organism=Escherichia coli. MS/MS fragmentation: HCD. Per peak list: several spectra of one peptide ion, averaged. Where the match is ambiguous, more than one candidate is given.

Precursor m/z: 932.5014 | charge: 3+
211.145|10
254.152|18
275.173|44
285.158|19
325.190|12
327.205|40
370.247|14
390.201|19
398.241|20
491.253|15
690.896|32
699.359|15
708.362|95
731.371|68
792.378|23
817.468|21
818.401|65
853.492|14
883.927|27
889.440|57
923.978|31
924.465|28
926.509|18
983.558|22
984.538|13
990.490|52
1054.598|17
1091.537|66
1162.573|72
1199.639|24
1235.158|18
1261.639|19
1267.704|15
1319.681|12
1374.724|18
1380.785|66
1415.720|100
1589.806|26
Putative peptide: AALAAGGEAAKKVEIPGVATTASPSSEVGR
Confidence: 0.90
Close rivals: none close
Mods: none
Ions assigned: IP internal = 211.145, PGV internal = 254.152, PGVA internal = 325.190, b4 = 327.205, a5 = 370.247, b5 = 398.241, b15++ = 690.896, y15-H2O++ = 699.359, y15++ = 708.362, y7 = 731.371, b18++ = 817.468, y8 = 818.401, y9 = 889.440, parent-H2O+++ = 926.509, y10 = 990.490, y11 = 1091.537, y12 = 1162.573, y25++ = 1199.639, y26++ = 1235.158, y13 = 1261.639, b14 = 1267.704, b15 = 1380.785, y15 = 1415.720